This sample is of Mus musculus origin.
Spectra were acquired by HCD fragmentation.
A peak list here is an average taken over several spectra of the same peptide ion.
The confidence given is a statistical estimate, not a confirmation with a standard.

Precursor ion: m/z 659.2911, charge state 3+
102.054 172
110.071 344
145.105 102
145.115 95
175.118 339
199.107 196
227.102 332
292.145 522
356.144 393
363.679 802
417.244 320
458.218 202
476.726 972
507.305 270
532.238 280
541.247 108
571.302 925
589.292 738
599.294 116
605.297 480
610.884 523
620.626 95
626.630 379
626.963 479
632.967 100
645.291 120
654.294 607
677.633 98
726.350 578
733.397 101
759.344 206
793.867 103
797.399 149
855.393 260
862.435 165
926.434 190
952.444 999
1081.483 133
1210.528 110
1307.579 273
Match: (+144.10)-M(+15.99)PS(+79.97)IPEEPEHGDLER (prob. 99%)
Modified residues: an iTRAQ 4-plex tag on the N-terminus, oxidation on M1 and phosphorylation on S3; Elemental formula: C77[13C]3H127N21[15N]O32PS; Monoisotopic mass: 1974.8516 Da; Matched intensity: 82%; Species: Mus musculus; Order taken from the database: P2-I4, G11-D12, L13-E14
What each peak is: 175.118 = y1+ +R, 417.244 = y3+ +LE, 589.292 = y5+ +GD, 726.350 = y6+ +H, 363.679 = y6++, 855.393 = y7+ +E, 952.444 = y8+ +P, 476.726 = y8++, 1081.483 = y9+ +E, 541.247 = y9++, 1210.528 = y10+ +E, 1307.579 = y11+ +P, 654.294 = y11++, 292.145 = b1+ +(+144.10)-M(+15.99), 532.238 = y9-H2O++, 793.867 = y14-H3PO4++, 458.218 = b3-H3PO4+, 571.302 = b4-H3PO4+, 797.399 = b6-H3PO4+, 926.434 = b7-H3PO4+, 626.630 = p-H3PO4+++, 199.107 = internal PE-CO, 227.102 = internal PE, 356.144 = internal PEE, 102.054 = E immonium, 110.071 = H immonium, 145.105 = intact tag, 626.963 = p-H3PO4+++ 13C